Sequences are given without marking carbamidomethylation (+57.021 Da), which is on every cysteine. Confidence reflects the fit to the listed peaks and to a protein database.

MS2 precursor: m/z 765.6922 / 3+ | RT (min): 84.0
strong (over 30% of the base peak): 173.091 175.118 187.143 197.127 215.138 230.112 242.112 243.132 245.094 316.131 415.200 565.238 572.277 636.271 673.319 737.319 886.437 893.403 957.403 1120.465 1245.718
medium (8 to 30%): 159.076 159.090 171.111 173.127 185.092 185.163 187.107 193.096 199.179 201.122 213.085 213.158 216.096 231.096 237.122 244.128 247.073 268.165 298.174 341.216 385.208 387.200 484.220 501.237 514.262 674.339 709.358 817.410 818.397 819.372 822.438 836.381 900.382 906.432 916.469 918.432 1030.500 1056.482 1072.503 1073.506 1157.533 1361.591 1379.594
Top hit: LTTSPM(ox)AVVTGTYGYTANM(ox)ER
Conf.: 99%
PTMs: oxidation on M6 and oxidation on M19 | Monoisotopic mass: 2294.0559 Da | Mass error: -0.5 ppm | Cleavages seen: 10 of 20 | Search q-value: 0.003
Fragment ions:
  175.118 y1
  187.143 a2
  197.127 b2-18
  215.138 b2
  298.174 b3-18
  316.131 internal-PM(ox)A
  385.208 b4-18
  415.200 internal-PM(ox)AV
  501.237 y4-64
  565.238 y4
  572.277 y5-64
  636.271 y5
  673.319 y6-64
  737.319 y6
  817.410 b8
  836.381 y7-64
  893.403 y8-64
  900.382 y7
  916.469 b9
  957.403 y8
  1120.465 y9
  1379.594 y12

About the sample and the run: Digest: trypsin. Fragmentation: HCD; instrument: Q Exactive.